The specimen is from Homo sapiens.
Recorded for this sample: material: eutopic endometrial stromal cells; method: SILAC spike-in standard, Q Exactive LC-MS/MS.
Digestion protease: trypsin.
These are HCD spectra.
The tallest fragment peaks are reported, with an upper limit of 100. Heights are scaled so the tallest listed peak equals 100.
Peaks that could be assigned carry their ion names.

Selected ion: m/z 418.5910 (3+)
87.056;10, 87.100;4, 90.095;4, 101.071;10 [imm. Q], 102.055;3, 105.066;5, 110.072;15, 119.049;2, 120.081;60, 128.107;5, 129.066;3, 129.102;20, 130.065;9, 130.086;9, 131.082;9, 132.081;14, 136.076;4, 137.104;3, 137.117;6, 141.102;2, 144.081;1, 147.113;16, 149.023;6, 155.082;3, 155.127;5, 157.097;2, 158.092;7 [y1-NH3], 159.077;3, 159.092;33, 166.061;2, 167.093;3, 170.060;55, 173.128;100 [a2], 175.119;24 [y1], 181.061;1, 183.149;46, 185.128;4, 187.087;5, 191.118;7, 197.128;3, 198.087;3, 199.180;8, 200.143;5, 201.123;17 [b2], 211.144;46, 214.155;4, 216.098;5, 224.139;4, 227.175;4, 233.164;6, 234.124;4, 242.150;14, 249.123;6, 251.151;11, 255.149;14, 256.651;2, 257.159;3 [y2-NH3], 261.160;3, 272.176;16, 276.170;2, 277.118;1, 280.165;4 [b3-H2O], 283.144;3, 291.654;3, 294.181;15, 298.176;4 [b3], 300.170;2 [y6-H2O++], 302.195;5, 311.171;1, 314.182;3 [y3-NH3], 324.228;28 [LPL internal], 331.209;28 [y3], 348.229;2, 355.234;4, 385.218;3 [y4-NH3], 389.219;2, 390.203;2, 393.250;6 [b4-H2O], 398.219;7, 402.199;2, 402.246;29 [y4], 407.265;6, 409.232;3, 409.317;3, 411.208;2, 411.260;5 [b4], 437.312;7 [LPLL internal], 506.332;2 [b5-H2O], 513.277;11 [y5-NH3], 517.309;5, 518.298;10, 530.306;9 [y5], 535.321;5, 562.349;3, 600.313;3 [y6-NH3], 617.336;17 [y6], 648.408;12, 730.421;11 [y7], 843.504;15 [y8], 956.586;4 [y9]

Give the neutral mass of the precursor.
It is 1252.751 Da, since (m/z − 1.00728) × 3 gives that value.

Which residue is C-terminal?
Arginine, i.e. R.

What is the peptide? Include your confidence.
#1 SLPLLLSQAGVR, 0.99

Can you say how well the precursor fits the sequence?
We calculate m/z 418.5907, so the error is +0.7 ppm.

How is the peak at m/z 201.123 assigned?
m/z 201.123 is b2: the first 2 residues (SL), charge 1+.